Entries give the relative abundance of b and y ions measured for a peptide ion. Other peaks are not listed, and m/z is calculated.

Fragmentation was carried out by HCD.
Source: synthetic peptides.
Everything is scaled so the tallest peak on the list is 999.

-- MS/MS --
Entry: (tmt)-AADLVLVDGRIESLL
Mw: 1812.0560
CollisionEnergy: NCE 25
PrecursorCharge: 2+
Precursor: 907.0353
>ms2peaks
m/z 301.207 intensiteit 130 [b1]
m/z 372.244 intensiteit 130 [b2]
m/z 487.271 intensiteit 769 [b3]
m/z 600.355 intensiteit 170 [b4]
m/z 620.367 intensiteit 110 [b10^2]
m/z 676.909 intensiteit 60 [b11^2]
m/z 699.424 intensiteit 310 [b5]
m/z 741.430 intensiteit 280 [b12^2]
m/z 784.946 intensiteit 120 [b13^2]
m/z 787.467 intensiteit 999 [y7]
m/z 812.508 intensiteit 190 [b6]
m/z 841.488 intensiteit 490 [b14^2]
m/z 902.494 intensiteit 140 [y8]
m/z 911.576 intensiteit 150 [b7]
m/z 1001.563 intensiteit 110 [y9]
m/z 1026.603 intensiteit 679 [b8]
m/z 1114.647 intensiteit 190 [y10]
m/z 1213.715 intensiteit 70 [y11]
m/z 1326.799 intensiteit 300 [y12]
m/z 1441.826 intensiteit 40 [y13]
m/z 1512.863 intensiteit 40 [y14]

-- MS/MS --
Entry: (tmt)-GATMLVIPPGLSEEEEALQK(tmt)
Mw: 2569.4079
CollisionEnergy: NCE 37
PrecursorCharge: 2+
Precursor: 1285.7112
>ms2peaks
m/z 287.192 intensiteit 30 [b1]
m/z 358.229 intensiteit 70 [b2]
m/z 376.276 intensiteit 130 [y1]
m/z 459.276 intensiteit 140 [b3]
m/z 504.334 intensiteit 120 [y2]
m/z 590.317 intensiteit 400 [b4]
m/z 617.418 intensiteit 80 [y3]
m/z 688.456 intensiteit 100 [y4]
m/z 703.401 intensiteit 819 [b5]
m/z 779.912 intensiteit 30 [y12^2]
m/z 802.469 intensiteit 999 [b6]
m/z 817.498 intensiteit 60 [y5]
m/z 828.438 intensiteit 160 [y13^2]
m/z 915.553 intensiteit 420 [b7]
m/z 946.541 intensiteit 40 [y6]
m/z 1075.583 intensiteit 40 [y7]
m/z 1204.626 intensiteit 10 [y8]
m/z 1291.658 intensiteit 30 [y9]
m/z 1461.763 intensiteit 50 [y11]
m/z 1558.816 intensiteit 40 [y12]
m/z 1655.869 intensiteit 130 [y13]

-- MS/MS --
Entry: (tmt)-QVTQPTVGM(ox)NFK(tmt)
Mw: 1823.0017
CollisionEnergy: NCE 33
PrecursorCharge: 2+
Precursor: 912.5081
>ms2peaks
m/z 358.229 intensiteit 874 [b1]
m/z 376.276 intensiteit 291 [y1]
m/z 457.297 intensiteit 583 [b2]
m/z 523.344 intensiteit 125 [y2]
m/z 558.345 intensiteit 500 [b3]
m/z 569.810 intensiteit 42 [y8^2]
m/z 637.387 intensiteit 166 [y3]
m/z 686.403 intensiteit 999 [b4]
m/z 841.444 intensiteit 166 [y5]
m/z 884.504 intensiteit 125 [b6]
m/z 940.512 intensiteit 42 [y6]
m/z 983.572 intensiteit 166 [b7]
m/z 1040.594 intensiteit 83 [b8]
m/z 1041.560 intensiteit 42 [y7]
m/z 1138.613 intensiteit 291 [y8]
m/z 1367.719 intensiteit 83 [y10]
m/z 1466.787 intensiteit 42 [y11]

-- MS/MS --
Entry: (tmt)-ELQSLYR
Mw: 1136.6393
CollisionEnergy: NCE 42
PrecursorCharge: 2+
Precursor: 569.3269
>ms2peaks
m/z 175.119 intensiteit 999 [y1]
m/z 338.182 intensiteit 140 [y2]
m/z 359.213 intensiteit 519 [b1]
m/z 451.266 intensiteit 70 [y3]
m/z 472.297 intensiteit 400 [b2]
m/z 538.298 intensiteit 110 [y4]
m/z 600.355 intensiteit 579 [b3]
m/z 666.357 intensiteit 90 [y5]
m/z 687.387 intensiteit 819 [b4]
m/z 779.441 intensiteit 290 [y6]
m/z 800.472 intensiteit 200 [b5]

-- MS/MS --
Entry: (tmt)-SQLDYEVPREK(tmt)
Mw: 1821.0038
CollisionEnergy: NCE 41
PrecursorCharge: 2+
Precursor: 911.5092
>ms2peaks
m/z 317.202 intensiteit 469 [b1]
m/z 376.276 intensiteit 379 [y1]
m/z 429.274 intensiteit 76 [y5^2]
m/z 445.261 intensiteit 484 [b2]
m/z 505.318 intensiteit 212 [y2]
m/z 558.345 intensiteit 197 [b3]
m/z 575.327 intensiteit 182 [y7^2]
m/z 673.372 intensiteit 999 [b4]
m/z 753.412 intensiteit 91 [y10^2]
m/z 758.472 intensiteit 454 [y4]
m/z 836.435 intensiteit 242 [b5]
m/z 857.541 intensiteit 394 [y5]
m/z 965.478 intensiteit 651 [b6]
m/z 986.583 intensiteit 121 [y6]
m/z 1064.546 intensiteit 257 [b7]
m/z 1149.646 intensiteit 787 [y7]
m/z 1264.673 intensiteit 166 [y8]
m/z 1377.758 intensiteit 106 [y9]

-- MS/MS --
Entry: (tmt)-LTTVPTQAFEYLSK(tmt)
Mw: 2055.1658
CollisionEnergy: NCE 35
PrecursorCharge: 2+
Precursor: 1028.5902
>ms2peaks
m/z 343.254 intensiteit 320 [b1]
m/z 376.276 intensiteit 230 [y1]
m/z 444.302 intensiteit 250 [b2]
m/z 463.308 intensiteit 310 [y2]
m/z 545.350 intensiteit 719 [b3]
m/z 576.392 intensiteit 170 [y3]
m/z 644.418 intensiteit 999 [b4]
m/z 706.885 intensiteit 30 [y10^2]
m/z 739.455 intensiteit 210 [y4]
m/z 741.471 intensiteit 10 [b5]
m/z 756.419 intensiteit 10 [y11^2]
m/z 842.518 intensiteit 40 [b6]
m/z 868.498 intensiteit 100 [y5]
m/z 970.577 intensiteit 60 [b7]
m/z 1015.566 intensiteit 140 [y6]
m/z 1041.614 intensiteit 80 [b8]
m/z 1086.603 intensiteit 120 [y7]
m/z 1188.683 intensiteit 30 [b9]
m/z 1214.662 intensiteit 40 [y8]
m/z 1315.710 intensiteit 50 [y9]
m/z 1317.725 intensiteit 60 [b10]
m/z 1412.762 intensiteit 869 [y10]
m/z 1480.788 intensiteit 30 [b11]
m/z 1511.831 intensiteit 50 [y11]
m/z 1593.873 intensiteit 30 [b12]
m/z 1612.878 intensiteit 40 [y12]
m/z 1713.926 intensiteit 50 [y13]

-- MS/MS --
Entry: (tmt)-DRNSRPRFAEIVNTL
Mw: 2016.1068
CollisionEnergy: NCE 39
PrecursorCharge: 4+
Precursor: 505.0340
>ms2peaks
m/z 132.102 intensiteit 250 [y1]
m/z 233.150 intensiteit 120 [y2]
m/z 251.153 intensiteit 20 [b2^2]
m/z 308.174 intensiteit 20 [b3^2]
m/z 345.197 intensiteit 290 [b1]
m/z 371.214 intensiteit 20 [b7^3]
m/z 420.237 intensiteit 20 [b8^3]
m/z 429.741 intensiteit 20 [b5^2]
m/z 443.916 intensiteit 50 [b9^3]
m/z 478.267 intensiteit 50 [b6^2]
m/z 486.930 intensiteit 999 [b10^3]
m/z 501.298 intensiteit 30 [b2]
m/z 506.279 intensiteit 20 [y13^3]
m/z 524.625 intensiteit 250 [b11^3]
m/z 557.648 intensiteit 130 [b12^3]
m/z 558.313 intensiteit 60 [y14^3]
m/z 595.662 intensiteit 190 [b13^3]
m/z 615.341 intensiteit 40 [b3]
m/z 665.370 intensiteit 30 [b9^2]
m/z 729.892 intensiteit 180 [b10^2]
m/z 786.434 intensiteit 100 [b11^2]
m/z 835.968 intensiteit 20 [b12^2]

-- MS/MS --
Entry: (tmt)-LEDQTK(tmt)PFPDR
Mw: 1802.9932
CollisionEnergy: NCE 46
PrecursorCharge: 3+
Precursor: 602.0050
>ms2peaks
m/z 175.119 intensiteit 999 [y1]
m/z 290.146 intensiteit 20 [y2]
m/z 343.254 intensiteit 200 [b1]
m/z 387.199 intensiteit 170 [y3]
m/z 472.297 intensiteit 190 [b2]
m/z 534.267 intensiteit 50 [y4]
m/z 587.324 intensiteit 589 [b3]
m/z 609.346 intensiteit 70 [y8^2]
m/z 631.320 intensiteit 300 [y5]
m/z 715.382 intensiteit 130 [b4]
m/z 731.380 intensiteit 20 [y10^2]
m/z 815.448 intensiteit 80 [b10^2]
m/z 816.430 intensiteit 120 [b5]

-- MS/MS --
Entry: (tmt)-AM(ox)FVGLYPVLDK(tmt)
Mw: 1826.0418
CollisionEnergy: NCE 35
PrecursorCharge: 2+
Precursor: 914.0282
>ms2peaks
m/z 301.207 intensiteit 330 [b1]
m/z 376.276 intensiteit 989 [y1]
m/z 448.243 intensiteit 120 [b2]
m/z 491.303 intensiteit 240 [y2]
m/z 595.311 intensiteit 110 [b3]
m/z 604.387 intensiteit 220 [y3]
m/z 694.380 intensiteit 150 [b4]
m/z 703.455 intensiteit 40 [y4]
m/z 751.401 intensiteit 100 [b5]
m/z 800.508 intensiteit 999 [y5]
m/z 864.485 intensiteit 140 [b6]
m/z 963.571 intensiteit 519 [y6]
m/z 1027.548 intensiteit 130 [b7]
m/z 1133.677 intensiteit 230 [y8]
m/z 1232.745 intensiteit 80 [y9]
m/z 1379.814 intensiteit 50 [y10]

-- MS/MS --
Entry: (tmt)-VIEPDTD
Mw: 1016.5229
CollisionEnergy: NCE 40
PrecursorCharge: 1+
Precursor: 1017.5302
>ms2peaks
m/z 235.092 intensiteit 30 [y2]
m/z 329.239 intensiteit 999 [b1]
m/z 350.119 intensiteit 20 [y3]
m/z 442.323 intensiteit 619 [b2]
m/z 447.172 intensiteit 120 [y4]
m/z 571.365 intensiteit 739 [b3]
m/z 668.418 intensiteit 10 [b4]
m/z 783.445 intensiteit 140 [b5]
m/z 884.493 intensiteit 10 [b6]

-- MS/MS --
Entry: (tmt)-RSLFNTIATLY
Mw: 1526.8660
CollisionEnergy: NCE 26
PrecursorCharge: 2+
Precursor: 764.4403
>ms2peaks
m/z 182.081 intensiteit 40 [y1]
m/z 295.165 intensiteit 120 [y2]
m/z 396.213 intensiteit 30 [y3]
m/z 424.253 intensiteit 20 [b5^2]
m/z 467.250 intensiteit 20 [y4]
m/z 474.777 intensiteit 60 [b6^2]
m/z 531.319 intensiteit 210 [b7^2]
m/z 566.837 intensiteit 400 [b8^2]
m/z 586.387 intensiteit 20 [b3]
m/z 617.361 intensiteit 999 [b9^2]
m/z 673.903 intensiteit 809 [b10^2]
m/z 733.456 intensiteit 20 [b4]
m/z 847.499 intensiteit 30 [b5]
m/z 948.546 intensiteit 40 [b6]
m/z 1061.630 intensiteit 150 [b7]
m/z 1132.668 intensiteit 220 [b8]
m/z 1233.715 intensiteit 200 [b9]
m/z 1346.799 intensiteit 30 [b10]